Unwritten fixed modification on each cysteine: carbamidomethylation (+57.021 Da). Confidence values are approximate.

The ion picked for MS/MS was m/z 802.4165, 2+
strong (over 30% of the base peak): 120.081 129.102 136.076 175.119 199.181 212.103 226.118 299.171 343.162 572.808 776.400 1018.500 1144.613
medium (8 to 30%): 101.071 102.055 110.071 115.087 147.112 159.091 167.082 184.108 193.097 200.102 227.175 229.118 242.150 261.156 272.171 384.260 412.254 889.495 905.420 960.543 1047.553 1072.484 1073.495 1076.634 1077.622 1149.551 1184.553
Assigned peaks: 175.119 (y1 +R) | 272.171 (y2 +P) | 776.400 (y7) | 889.495 (y8 +I) | 960.543 (y9 +A) | 1047.553 (y10 +S) | 1144.613 (y11 +P) | 572.808 (y11^2+) | 101.071 (immonium Q) | 120.081 (immonium F)
Sequence: FTPNPSAIFQASAPR (0.99)
PTMs: none
Calculated mass: 1602.8154 Da
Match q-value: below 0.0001
Observed mass: 1602.818 Da

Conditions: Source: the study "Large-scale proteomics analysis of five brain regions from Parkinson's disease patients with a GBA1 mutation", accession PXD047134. Organism of origin: Homo sapiens. Conditions of this sample: material: brain tissue; clinical group: idiopathic Parkinson's disease. The peptides come from proteins digested with trypsin. Data were collected with HCD fragmentation on Q Exactive HF.